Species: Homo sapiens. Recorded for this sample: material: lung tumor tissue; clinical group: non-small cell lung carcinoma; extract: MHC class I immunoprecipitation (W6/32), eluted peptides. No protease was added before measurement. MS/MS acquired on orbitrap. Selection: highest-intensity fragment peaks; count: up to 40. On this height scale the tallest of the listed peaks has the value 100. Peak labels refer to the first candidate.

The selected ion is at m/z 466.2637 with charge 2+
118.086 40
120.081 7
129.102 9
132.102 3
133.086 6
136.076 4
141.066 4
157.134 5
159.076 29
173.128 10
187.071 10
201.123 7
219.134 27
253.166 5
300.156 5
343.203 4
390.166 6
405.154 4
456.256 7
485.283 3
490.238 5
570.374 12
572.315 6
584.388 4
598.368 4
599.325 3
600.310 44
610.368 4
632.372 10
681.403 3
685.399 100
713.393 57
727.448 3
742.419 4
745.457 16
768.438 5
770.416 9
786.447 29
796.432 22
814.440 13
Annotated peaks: y1 118.086; a2 159.076; b2 187.071; y2-H2O 201.123; y2 219.134; b3 300.156; b4 456.256; a6 572.315; b6 600.310; y6 632.372; a7 685.399; b7 713.393; y7-H2O 727.448; y7 745.457; a8 786.447; b8-H2O 796.432; b8 814.440
Sequence: DALRSGLTV (secure)
PTMs: none; Elemental formula: C39H70N12O14; Calculated monoisotopic mass: 930.5134 Da; Matched intensity: 78%; Backbone bonds with an ion: 6 of 8; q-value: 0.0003; Protein's organism: Homo sapiens; Residues the ladder does not order: D1-A2, S5-G6